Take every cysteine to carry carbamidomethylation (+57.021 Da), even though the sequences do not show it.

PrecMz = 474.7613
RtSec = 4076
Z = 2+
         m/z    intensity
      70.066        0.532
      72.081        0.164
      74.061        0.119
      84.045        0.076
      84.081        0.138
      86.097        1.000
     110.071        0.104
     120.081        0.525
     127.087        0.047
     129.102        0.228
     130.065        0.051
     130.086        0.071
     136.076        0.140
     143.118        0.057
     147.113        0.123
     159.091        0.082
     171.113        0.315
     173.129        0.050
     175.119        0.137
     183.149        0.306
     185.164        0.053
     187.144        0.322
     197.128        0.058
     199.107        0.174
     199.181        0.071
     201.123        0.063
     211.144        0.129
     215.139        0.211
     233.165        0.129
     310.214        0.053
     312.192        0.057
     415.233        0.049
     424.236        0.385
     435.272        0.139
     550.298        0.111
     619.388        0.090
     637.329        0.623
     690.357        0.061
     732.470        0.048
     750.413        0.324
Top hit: TPLSDIFR (confidence 0.99)
Error: +0.4 ppm; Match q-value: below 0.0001; Order not fixed by the main ion series: I6-F7
Labelled peaks:
immonium P 70.066
a1 74.061
immonium L/I 86.097
immonium F 120.081
a2 171.113
internal LS-CO 173.129
y1 175.119
internal PL-CO 183.149
b2 199.107
internal LS 201.123
internal PL 211.144
b3 312.192
y7-H2O(2+) 415.233
y7(2+) 424.236
y3 435.272
y4 550.298
y5 637.329
y6 750.413

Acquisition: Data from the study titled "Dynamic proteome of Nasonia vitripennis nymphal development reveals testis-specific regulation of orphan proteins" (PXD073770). The sample derives from Nasonia vitripennis. Enzymatic digestion was performed using trypsin. Data acquired on Q Exactive HF.